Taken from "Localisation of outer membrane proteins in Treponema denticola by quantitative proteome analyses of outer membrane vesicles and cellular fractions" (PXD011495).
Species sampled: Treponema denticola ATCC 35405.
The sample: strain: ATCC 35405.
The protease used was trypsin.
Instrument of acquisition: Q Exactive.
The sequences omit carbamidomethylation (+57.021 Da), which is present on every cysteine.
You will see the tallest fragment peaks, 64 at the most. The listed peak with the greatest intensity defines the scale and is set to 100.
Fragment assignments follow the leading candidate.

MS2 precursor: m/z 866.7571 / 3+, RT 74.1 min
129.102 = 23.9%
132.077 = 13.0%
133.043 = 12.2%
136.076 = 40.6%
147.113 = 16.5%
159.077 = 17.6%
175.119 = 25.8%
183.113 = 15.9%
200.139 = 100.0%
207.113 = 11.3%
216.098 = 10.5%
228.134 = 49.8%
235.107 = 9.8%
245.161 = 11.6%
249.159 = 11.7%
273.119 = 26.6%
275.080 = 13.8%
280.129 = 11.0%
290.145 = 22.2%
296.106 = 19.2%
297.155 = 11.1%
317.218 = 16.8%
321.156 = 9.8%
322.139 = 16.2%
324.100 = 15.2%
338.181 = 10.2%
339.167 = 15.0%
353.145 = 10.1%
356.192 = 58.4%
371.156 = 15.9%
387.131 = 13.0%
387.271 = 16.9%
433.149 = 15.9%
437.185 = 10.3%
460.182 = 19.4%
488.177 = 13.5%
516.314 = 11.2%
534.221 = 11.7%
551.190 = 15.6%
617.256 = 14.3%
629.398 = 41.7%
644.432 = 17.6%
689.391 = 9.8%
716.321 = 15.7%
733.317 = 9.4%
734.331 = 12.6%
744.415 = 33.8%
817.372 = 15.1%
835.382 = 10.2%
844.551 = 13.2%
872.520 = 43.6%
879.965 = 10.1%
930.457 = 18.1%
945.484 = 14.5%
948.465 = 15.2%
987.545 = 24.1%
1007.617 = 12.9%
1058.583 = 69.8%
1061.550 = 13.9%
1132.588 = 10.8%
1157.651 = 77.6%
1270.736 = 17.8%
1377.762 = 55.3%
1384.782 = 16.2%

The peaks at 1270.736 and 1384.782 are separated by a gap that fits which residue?
The match is asparagine (N): gap 114.046, residue mass 114.043.

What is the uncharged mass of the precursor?
The m/z less the proton mass (1.00728), all multiplied by 3, is 2597.249 Da.

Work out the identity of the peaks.
133.04  C(cam) immonium
136.08  Y immonium
159.08  b2
175.12  y1
273.12  b3
387.27  y3
433.15  b4
437.19  int. CYI
516.31  y4
629.40  y5
872.52  y7
879.97  y16²⁺
945.48  y17²⁺
987.55  y8
1058.58  y9
1157.65  y10
1270.74  y11
1384.78  y12

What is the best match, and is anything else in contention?
TGNCYIMGDTTNIVADKDIELVR
How sure: 0.99
Could also be: none

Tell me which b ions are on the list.
b2, b3 and b4.

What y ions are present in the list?
y1, y3, y4, y5, y7, y8, y9, y10, y11, y12, y16 and y17.

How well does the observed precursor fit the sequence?
The error is +1.1 ppm, given a calculated m/z of 866.7561.

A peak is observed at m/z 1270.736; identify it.
Assignment for m/z 1270.736: y11, i.e. the last 11 residues (IVADKDIELVR), charge 1+.